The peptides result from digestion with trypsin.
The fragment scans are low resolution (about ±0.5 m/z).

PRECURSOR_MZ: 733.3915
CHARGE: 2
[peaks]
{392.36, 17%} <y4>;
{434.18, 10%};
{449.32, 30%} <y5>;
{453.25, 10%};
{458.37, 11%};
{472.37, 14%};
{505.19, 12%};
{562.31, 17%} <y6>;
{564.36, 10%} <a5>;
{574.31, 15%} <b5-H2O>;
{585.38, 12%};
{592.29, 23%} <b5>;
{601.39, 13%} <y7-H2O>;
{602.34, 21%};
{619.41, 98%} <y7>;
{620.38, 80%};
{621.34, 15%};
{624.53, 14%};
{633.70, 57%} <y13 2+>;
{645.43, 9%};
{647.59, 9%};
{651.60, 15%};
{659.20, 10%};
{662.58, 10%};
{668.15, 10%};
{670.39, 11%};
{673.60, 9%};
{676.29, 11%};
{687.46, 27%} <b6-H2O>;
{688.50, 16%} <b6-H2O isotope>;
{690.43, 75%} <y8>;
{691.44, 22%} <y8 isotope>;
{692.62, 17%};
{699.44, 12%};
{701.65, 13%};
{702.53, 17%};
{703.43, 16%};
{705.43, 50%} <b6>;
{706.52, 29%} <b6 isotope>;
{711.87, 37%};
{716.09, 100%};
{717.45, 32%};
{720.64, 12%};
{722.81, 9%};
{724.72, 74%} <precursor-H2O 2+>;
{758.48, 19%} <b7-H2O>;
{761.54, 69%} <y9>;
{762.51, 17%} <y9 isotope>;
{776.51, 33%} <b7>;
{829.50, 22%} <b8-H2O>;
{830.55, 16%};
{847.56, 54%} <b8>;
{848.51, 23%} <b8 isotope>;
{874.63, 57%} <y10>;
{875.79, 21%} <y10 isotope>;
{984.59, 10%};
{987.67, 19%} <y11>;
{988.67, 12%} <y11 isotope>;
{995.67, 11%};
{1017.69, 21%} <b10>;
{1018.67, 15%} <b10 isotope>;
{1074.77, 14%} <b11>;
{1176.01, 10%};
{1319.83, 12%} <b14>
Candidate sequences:
#1 SIMM(ox)ILAAGLGTGSK: weak
#2 SIM(ox)MILAAGLGTGSK: weak
Observed mass: 1464.768 Da